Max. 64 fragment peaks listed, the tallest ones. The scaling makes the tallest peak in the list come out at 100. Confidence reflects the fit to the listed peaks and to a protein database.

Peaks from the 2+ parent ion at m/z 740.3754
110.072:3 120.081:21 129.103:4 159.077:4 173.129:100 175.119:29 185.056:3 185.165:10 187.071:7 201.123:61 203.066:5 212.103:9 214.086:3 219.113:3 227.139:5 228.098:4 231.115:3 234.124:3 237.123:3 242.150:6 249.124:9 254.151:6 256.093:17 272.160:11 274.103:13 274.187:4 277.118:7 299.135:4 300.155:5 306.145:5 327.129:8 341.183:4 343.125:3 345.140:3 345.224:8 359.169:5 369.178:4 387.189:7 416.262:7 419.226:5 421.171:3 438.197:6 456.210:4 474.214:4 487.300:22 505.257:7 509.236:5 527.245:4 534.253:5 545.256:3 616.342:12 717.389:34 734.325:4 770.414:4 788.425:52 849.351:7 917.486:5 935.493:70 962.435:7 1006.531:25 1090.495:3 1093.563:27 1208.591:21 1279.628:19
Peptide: SLADSAFATEAAAVR
Estimated probability: 0.99
Mods: none; Precursor error: -0.2 ppm; Measured neutral mass: 1478.736 Da
Fragment matches: a2+ at 173.129; y9+ at 935.493; b2+ at 201.123; y8+ at 788.425; y7+ at 717.389; y1+ at 175.119; y11+ at 1093.563; y10+ at 1006.531; y5+ at 487.300; Imm-F at 120.081; y12+ at 1208.591; y13+ at 1279.628; int(ADS-H2O) at 256.093; int(ADS) at 274.103; y6+ at 616.342; b3+ at 272.160; y3+ at 345.224; y4+ at 416.262; b4+ at 387.189; int(AD) at 187.071; int(AAV) at 242.150; b3-H2O+ at 254.151; y9-H2O+ at 917.486; int(DS) at 203.066; int(SAF) at 306.145; int(LAD) at 300.155; int(SA) at 159.077; b5-H2O+ at 456.210; y8-H2O+ at 770.414; y2+ at 274.187; b6-H2O+ at 527.245; b4-H2O+ at 369.178; int(AF) at 219.113; b6+ at 545.256; int(ADSA) at 345.140; int(DS-H2O) at 185.056; int(DSAF) at 421.171

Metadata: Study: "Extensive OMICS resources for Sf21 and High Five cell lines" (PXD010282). The study's record names Spodoptera frugiperda and Trichoplusia ni. Experimental condition: strain: Sf21; material: cells; extract: tryptic peptides, high pH reversed-phase prefractionated; method: MaxQuant Andromeda peak list, HCD FTMS. Enzyme: trypsin. The peak lists were processed by MaxQuant, which moves fragments of known charge to their 1+ m/z.